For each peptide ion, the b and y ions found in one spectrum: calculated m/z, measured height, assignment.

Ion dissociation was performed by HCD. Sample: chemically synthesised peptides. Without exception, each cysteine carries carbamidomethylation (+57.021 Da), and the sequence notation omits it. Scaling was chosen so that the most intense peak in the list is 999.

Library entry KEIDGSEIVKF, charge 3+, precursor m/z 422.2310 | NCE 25
166.086  588 y1 / 197.128  100 y3^2 / 243.632  22 b4^2 / 253.670  266 y4^2 / 258.145  44 b2 / 294.181  999 y2 / 315.658  22 b6^2 / 361.708  22 y6^2 / 371.229  167 b3 / 380.180  22 b7^2
393.250  966 y3 / 486.256  211 b4 / 506.334  877 y4 / 543.277  566 b5 / 550.303  33 b10^2 / 630.309  522 b6 / 635.376  378 y5 / 722.408  11 y6 / 759.352  888 b7 / 779.430  11 y7
872.436  89 b8 / 971.504  55 b9

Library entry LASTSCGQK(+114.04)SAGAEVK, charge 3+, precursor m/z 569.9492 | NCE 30
147.113  110 y1 / 185.128  420 b2 / 246.181  160 y2 / 272.160  50 b3 / 375.224  60 y3 / 446.261  20 y4 / 452.248  60 y8^2 / 503.282  170 y5 / 516.278  20 y9^2 / 544.788  70 y10^2
574.320  190 y6 / 624.804  200 y11^2 / 661.352  390 y7 / 668.320  380 y12^2 / 718.844  170 y13^2 / 762.360  999 y14^2 / 797.878  460 y15^2 / 805.351  20 b8 / 903.489  160 y8 / 1031.548  40 y9
1088.569  120 y10 / 1248.600  30 y11 / 1335.632  20 y12

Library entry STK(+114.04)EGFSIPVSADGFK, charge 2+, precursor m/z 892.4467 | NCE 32
147.113  40 y1 / 189.087  10 b2 / 294.181  30 y2 / 351.203  140 y3 / 431.225  130 b3 / 466.230  80 y4 / 537.267  90 y5 / 560.267  70 b4 / 617.289  30 b5 / 624.299  220 y6
723.367  50 y7 / 764.357  30 b6 / 798.407  20 y14^2 / 820.420  999 y8 / 851.389  30 b7 / 933.504  120 y9 / 964.473  40 b8 / 1020.536  240 y10 / 1167.604  100 y11 / 1224.626  270 y12
1353.668  140 y13

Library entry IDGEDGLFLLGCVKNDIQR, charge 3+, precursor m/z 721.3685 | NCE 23
175.119  10 y1 / 229.118  350 b2 / 286.140  50 b3 / 415.182  80 b4 / 416.262  30 y3 / 516.766  20 y8^2 / 530.209  70 b5 / 545.277  110 y9^2 / 587.231  30 b6 / 601.819  100 y10^2
645.331  40 y5 / 658.361  130 y11^2 / 700.315  40 b7 / 731.895  380 y12^2 / 773.426  10 y6 / 788.437  70 y13^2 / 816.948  310 y14^2 / 847.383  20 b8 / 874.462  519 y15^2 / 938.983  110 y16^2
960.467  20 b9 / 967.494  999 y17^2 / 1025.007  729 y18^2 / 1073.551  10 b10 / 1089.547  20 y9 / 1202.631  10 y10